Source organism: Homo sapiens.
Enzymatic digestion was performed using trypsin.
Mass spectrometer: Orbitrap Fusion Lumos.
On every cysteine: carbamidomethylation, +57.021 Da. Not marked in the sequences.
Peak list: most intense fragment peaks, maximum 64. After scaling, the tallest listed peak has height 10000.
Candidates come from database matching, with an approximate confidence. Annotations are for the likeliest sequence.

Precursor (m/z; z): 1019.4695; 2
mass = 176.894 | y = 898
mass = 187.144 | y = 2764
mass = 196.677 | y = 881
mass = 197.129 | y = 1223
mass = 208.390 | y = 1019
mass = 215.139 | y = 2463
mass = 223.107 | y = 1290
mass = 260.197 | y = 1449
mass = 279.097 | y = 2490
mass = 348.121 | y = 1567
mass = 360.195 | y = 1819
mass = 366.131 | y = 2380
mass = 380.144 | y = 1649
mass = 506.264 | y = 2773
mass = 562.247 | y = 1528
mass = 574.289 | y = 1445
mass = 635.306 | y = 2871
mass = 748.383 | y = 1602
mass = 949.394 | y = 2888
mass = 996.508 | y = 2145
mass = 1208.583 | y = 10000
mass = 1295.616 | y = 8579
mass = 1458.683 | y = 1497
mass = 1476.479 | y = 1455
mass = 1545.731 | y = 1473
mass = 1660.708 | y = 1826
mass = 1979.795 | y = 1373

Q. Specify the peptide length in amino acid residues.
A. It has 17 residues.

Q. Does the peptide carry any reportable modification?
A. Negative.

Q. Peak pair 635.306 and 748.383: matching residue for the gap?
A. gap=113.077; residue=leucine or isoleucine (L/I); residue mass=113.084

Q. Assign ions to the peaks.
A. 260.197: y2 +LK; 506.264: y4 +MD; 635.306: y5 +E; 748.383: y6 +L; 996.508: y8 +TF; 1208.583: y10 +PD; 1295.616: y11 +S; 1458.683: y12 +Y; 1545.731: y13 +S; 215.139: b2 +LT; 197.129: b2-H2O; 360.195: b3-H2O; 562.247: b5-H2O; 187.144: a2; 279.097: int(YD); 348.121: int(YDS-H2O); 366.131: int(YDS); 380.144: int(TYD); 574.289: int(PDTFL)

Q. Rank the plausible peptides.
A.
#1 LTYDSYSPDTFLEMDLK (very high)